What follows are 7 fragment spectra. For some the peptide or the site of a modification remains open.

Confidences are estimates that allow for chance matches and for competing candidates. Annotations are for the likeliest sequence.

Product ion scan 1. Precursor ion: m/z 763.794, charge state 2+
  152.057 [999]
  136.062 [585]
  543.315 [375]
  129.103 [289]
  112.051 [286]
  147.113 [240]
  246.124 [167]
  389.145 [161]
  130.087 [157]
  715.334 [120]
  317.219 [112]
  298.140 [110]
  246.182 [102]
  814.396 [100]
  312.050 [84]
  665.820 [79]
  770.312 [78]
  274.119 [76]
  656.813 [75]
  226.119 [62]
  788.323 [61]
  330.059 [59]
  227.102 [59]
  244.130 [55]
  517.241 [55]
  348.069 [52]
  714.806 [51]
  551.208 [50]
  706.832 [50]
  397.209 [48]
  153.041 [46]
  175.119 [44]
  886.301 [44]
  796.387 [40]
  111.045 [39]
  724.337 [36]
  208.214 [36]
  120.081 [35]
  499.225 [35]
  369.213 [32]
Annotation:
  147.113 y1
  246.182 y2
  317.219 y3
  543.315 y5
  129.103 y1-18
  130.087 y1-17
  814.396 y8-98
  274.119 b3-98
  389.145 b4-98
  517.241 b5-98
  886.301 b8-98
  714.806 parent-98^2
  298.140 internal-PEA
  397.209 internal-PEAV
  120.081 immonium F
Putative IDs:
1) GS[Phospho]FDKSS[Phospho]DPEAVK | 50%
2) GS[Phospho]FDKS[Phospho]SDPEAVK | 45%
The fragments leave the site open.
Organism: Neurospora crassa

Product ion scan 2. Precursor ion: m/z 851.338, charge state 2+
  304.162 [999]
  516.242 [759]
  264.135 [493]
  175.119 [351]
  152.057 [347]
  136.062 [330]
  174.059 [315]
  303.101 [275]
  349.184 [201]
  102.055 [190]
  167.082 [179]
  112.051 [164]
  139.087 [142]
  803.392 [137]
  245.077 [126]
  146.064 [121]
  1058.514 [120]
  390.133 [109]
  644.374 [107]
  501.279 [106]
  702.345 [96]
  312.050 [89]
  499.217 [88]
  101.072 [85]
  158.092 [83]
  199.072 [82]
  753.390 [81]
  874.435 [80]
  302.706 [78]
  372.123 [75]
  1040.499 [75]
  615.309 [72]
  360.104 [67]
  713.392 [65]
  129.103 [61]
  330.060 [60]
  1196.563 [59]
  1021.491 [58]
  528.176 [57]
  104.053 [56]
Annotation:
  175.119 y1
  304.162 y2
  516.242 y4
  615.309 y5
  702.345 y6
  803.392 y7
  874.435 y8
  1058.514 y10
  174.059 b1
  303.101 b2
  390.133 b3
  158.092 y1-17
  499.217 y4-17
  1040.499 y10-18
  372.123 b3-18
  146.064 a1
  245.077 internal-DE
  102.055 immonium E
  104.053 immonium M
Putative IDs:
1) [Acetyl]-MESSS[Phospho]PSATSVPDER | 85%
2) [Acetyl]-MESS[Phospho]SPSATSVPDER | 15%
The fragments leave the site open.
Formula: C64H105N18O32PS; Theoretical neutral mass: 1700.6601 Da; Explained intensity: 59%; Bond coverage: 11 of 14; Organism: Neurospora crassa; Order not shown by the fragments: S4-S5, P6-S7, P12-D13

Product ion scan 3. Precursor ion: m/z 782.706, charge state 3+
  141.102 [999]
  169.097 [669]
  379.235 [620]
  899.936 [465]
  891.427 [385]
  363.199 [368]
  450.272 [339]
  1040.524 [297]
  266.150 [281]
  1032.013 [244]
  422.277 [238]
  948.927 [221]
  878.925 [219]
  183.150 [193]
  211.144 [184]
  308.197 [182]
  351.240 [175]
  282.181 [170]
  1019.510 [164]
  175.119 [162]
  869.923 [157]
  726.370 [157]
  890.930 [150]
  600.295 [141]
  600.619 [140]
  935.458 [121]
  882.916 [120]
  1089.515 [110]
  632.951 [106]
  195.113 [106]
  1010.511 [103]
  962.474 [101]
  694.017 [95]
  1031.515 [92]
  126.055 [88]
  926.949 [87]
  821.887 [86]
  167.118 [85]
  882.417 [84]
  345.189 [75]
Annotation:
  175.119 y1
  363.199 y3
  948.927 y17^2
  1089.515 y20^2
  169.097 b2
  266.150 b3
  379.235 b4
  450.272 b5
  345.189 y3-18
  899.936 y17-98^2
  935.458 y18-98^2
  1040.524 y20-98^2
  141.102 a2
  351.240 a4
  422.277 a5
  167.118 internal-PP-28
  183.150 internal-PL-28
  195.113 internal-PP
  211.144 internal-PL
  282.181 internal-PLA
  308.197 internal-PPL
Putative IDs:
1) APPLAPPGSGRPSTRQS[Phospho]MDTSR | 30%
2) APPLAPPGSGRPS[Phospho]TRQSMDTSR | 25%
3) APPLAPPGS[Phospho]GRPSTRQSMDTSR | 15%
4) APPLAPPGSGRPST[Phospho]RQSMDTSR | 15%
5) other | 15%
The fragments leave the site open.
Organism: Neurospora crassa

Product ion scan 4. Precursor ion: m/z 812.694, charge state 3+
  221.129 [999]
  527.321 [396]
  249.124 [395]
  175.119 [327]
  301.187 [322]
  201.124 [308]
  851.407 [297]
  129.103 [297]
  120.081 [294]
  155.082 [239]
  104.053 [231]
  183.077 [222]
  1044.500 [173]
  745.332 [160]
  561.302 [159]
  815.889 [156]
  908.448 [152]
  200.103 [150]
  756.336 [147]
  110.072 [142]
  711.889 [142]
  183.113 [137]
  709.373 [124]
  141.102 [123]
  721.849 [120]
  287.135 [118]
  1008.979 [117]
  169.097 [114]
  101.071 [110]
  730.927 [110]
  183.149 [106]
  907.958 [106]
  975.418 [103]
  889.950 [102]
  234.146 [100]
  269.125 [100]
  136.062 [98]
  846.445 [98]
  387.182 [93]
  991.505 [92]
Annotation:
  301.187 y3
  129.103 y1-18
  745.332 b14-98^2
  104.053 immonium M
Putative IDs:
1) NSRNNSIT[Phospho]PGMYDGASYLNGPK | 40%
2) other | 60%

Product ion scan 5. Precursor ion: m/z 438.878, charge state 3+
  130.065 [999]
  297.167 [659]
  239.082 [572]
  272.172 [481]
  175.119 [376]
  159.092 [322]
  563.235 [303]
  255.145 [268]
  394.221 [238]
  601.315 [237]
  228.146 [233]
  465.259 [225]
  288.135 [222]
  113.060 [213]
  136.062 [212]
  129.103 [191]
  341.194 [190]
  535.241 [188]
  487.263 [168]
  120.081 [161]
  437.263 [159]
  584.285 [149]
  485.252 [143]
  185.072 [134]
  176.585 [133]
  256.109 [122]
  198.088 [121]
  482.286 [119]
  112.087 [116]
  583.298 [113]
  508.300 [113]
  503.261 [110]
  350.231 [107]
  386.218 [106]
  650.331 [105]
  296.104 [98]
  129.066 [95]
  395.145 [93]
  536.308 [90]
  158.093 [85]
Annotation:
  175.119 y1
  272.172 y2
  386.218 y3
  487.263 y4
  601.315 y5
  296.104 b2
  158.093 y1-17
  255.145 y2-17
  583.298 y5-18
  584.285 y5-17
  503.261 b5-98
  112.087 immonium R-17
  120.081 immonium F
Putative IDs:
1) KS[Phospho]SFAINTNPR | 75%
2) KSS[Phospho]FAINTNPR | 20%
The fragments leave the site open.
Organism: Neurospora crassa

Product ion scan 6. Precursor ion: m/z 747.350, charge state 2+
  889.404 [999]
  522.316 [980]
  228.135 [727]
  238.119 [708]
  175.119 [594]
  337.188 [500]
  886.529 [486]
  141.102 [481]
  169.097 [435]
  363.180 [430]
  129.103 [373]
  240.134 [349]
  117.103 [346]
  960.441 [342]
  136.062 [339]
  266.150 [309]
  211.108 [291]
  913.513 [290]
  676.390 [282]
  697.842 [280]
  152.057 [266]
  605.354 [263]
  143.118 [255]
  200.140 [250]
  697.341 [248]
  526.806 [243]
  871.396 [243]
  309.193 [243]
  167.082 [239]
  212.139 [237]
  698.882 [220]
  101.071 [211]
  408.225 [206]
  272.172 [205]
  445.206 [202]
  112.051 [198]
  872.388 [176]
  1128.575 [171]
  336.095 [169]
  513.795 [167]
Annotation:
  175.119 y1
  522.316 y4
  228.135 b2
  605.354 y5-98
  676.390 y6-98
  886.529 y8-98
  211.108 b2-17
  200.140 a2
  101.071 immonium Q
Putative IDs:
1) VQT[Phospho]TPLAT[Phospho]PHLR | 60%
2) VQTT[Phospho]PLAT[Phospho]PHLR | 40%
The fragments leave the site open.
Organism: Neurospora crassa

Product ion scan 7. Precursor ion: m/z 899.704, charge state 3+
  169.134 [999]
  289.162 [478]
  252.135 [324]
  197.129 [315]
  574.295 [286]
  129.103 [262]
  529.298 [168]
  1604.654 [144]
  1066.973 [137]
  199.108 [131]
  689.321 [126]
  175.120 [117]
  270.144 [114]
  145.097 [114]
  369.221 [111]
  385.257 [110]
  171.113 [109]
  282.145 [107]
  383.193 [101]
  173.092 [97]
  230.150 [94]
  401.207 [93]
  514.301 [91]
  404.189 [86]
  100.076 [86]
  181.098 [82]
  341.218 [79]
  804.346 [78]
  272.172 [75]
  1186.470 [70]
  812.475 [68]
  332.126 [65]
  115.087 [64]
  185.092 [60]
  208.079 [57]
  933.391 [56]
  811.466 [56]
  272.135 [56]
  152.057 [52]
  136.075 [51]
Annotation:
  175.120 y1
  289.162 y2
  404.189 y3
  574.295 y5
  689.321 y6
  804.346 y7
  933.391 y8
  173.092 b2
  270.144 b3
  272.135 y2-17
  252.135 b3-18
  145.097 a2
  529.298 internal-PTTTK
  136.075 immonium Y
Putative IDs:
1) ATPVPTTTKPAS[Phospho]YSS[Phospho]DEDDGIDNR | 10%
2) ATPVPTTTKPASYS[Phospho]S[Phospho]DEDDGIDNR | 10%
3) ATPVPTTTKPAS[Phospho]YS[Phospho]SDEDDGIDNR | 10%
4) ATPVPT[Phospho]TTKPASYS[Phospho]SDEDDGIDNR | 5%
5) other | 65%
The fragments leave the site open.

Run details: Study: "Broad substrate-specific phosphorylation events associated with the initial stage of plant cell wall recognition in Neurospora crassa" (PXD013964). The biological material was derived from Neurospora crassa. The proteins had been digested by trypsin. Instrument of acquisition: Q Exactive.